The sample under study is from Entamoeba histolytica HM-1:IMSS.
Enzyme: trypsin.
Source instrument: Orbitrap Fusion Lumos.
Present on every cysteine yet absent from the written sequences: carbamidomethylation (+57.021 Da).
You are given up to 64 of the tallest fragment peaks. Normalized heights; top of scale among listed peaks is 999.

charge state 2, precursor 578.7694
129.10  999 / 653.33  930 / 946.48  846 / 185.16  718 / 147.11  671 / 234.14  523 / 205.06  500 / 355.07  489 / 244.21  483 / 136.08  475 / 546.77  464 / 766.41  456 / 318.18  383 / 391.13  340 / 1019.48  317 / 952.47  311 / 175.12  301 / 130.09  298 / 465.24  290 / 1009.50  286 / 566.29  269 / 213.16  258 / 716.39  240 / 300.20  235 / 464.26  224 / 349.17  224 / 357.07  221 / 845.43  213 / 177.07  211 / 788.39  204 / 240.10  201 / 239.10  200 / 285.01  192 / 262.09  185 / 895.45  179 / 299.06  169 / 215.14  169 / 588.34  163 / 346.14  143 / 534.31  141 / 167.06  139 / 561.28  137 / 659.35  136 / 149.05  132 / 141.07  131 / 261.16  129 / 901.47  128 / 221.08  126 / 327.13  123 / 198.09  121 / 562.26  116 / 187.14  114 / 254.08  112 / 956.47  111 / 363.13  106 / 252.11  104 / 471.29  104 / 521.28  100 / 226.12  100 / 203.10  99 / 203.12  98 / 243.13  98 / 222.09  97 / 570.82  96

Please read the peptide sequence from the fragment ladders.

The precursor, m/z 578.7694 with charge state 2+, has neutral mass 1155.524 Da.

y series, reading in from the C-terminus, initial value water plus a proton (19.018):
y1 147.11: +128.09 = K
y2 261.16: +114.05 = N
y3 318.18: +57.02 = G
y4 465.24: +147.06 = F
y5 566.29: +101.05 = T
y6 653.33: +87.04 = S
y7 766.41: +113.08 = L/I
y8 895.45: +129.04 = E
y9 952.47: +57.02 = G
y10 1009.50: +57.03 = G
The last y ion falls 147.03 short of MH+, which corresponds to M(+15.99)

The b series is read from the N-terminus and starts from a proton (1.007):
b2 205.06: +204.05 = tentatively G + M(+15.99), order unknown
b3 262.09: +57.03 = G
b4 391.13: +129.04 = E

With a calculated mass of 1155.523 Da, M(+15.99)GGEISTFGNK is the matched peptide. Caveat: nothing in these steps tells L from I.

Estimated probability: 99%
Assignments: y1-H2O+ 129.10 | y1-NH3+ 130.09 | b2-CH4SO+ 141.07 | y1+ 147.11 | a2+ 177.07 | b3-CH4SO+ 198.09 | b2+ 205.06 | y2+ 261.16 | b3+ 262.09 | y3+ 318.18 | b4-CH4SO+ 327.13 | a4+ 363.13 | b4+ 391.13 | y4+ 465.24 | prec-CH4SO++ 546.77 | y5+ 566.29 | y6+ 653.33 | y7+ 766.41 | y8+ 895.45 | y9+ 952.47 | y10+ 1009.50